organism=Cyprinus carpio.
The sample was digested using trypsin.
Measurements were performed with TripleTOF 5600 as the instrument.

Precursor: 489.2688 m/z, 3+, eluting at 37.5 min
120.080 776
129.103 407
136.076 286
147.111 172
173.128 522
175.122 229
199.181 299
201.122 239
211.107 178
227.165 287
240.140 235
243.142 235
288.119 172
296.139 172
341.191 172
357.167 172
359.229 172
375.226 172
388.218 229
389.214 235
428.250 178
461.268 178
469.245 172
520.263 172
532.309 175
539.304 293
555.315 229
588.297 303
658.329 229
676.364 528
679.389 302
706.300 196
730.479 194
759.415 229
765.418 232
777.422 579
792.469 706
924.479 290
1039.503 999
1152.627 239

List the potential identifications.
SIIIDFTGEKSQK
Confidence in the match: 99%

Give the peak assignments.
imm F (120.08); y1-H2O (129.10); y1 (147.11); a2 (173.13); b2 (201.12); internal TGE (288.12); y7 2+ (389.21); y9 2+ (520.26); y6 (676.36); y7 (777.42); y8 (924.48); y9 (1039.50)

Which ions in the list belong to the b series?
b2.

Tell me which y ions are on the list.
y1, y6, y7, y8 and y9.